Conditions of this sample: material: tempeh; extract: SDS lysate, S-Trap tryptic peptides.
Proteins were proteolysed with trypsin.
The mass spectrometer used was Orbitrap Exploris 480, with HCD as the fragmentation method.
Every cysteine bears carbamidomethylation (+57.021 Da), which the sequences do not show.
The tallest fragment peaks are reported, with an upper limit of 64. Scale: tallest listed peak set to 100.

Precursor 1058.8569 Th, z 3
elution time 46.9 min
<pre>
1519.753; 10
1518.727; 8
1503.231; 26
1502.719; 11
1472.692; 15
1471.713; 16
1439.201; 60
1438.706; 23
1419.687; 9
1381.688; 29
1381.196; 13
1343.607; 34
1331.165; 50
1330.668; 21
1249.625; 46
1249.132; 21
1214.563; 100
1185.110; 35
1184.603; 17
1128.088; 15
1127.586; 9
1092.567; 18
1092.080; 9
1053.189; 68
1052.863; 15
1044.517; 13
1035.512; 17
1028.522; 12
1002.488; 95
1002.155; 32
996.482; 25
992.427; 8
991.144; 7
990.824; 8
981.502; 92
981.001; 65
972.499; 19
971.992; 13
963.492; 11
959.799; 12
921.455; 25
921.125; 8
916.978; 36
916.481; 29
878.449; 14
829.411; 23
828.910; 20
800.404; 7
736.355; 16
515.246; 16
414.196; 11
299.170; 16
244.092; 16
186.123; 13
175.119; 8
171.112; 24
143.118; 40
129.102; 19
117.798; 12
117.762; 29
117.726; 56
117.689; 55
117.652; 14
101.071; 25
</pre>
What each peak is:
- 101.071: imm(Q)
- 143.118: a2
- 171.112: b2
- 175.119: y1
- 186.123: int(GK)
- 244.092: int(QD)
- 299.170: b3
- 414.196: b4
- 515.246: b5
- 736.355: y13++
- 800.404: y14++
- 828.910: y15++
- 829.411: y15++ M+1
- 878.449: y16++
- 916.481: b17++
- 916.978: b17++ M+1
- 963.492: y18++
- 971.992: b18-H2O++
- 972.499: b18-NH3++
- 981.001: b18++
- 981.502: b18++ M+1
- 992.427: b9
- 1002.155: y27+++
- 1002.488: y27+++ M+1
- 1052.863: precursor-H2O+++
- 1053.189: precursor-NH3+++
- 1092.080: y20++
- 1127.586: y21++
- 1128.088: y21++ M+1
- 1184.603: y22++
- 1185.110: y22++ M+1
- 1214.563: y11
- 1249.132: y23++
- 1249.625: y23++ M+1
- 1330.668: y24++
- 1331.165: y24++ M+1
- 1343.607: y12
- 1381.196: y25++
- 1381.688: y25++ M+1
- 1419.687: b13
- 1438.706: y26++
- 1439.201: y26++ M+1
- 1471.713: y13
- 1502.719: y27++
- 1503.231: y27++ M+1
- 1518.727: b14
Best match: AVQDTYENAKEAVVGKKEPSTTTNSYSTR
Estimated probability: 0.99
PTMs: none
Theoretical neutral mass: 3173.5477 Da
Error: +0.4 ppm
Explained intensity: 78%
Bond coverage: 16 of 28
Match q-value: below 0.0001
Observed mass: 3173.549 Da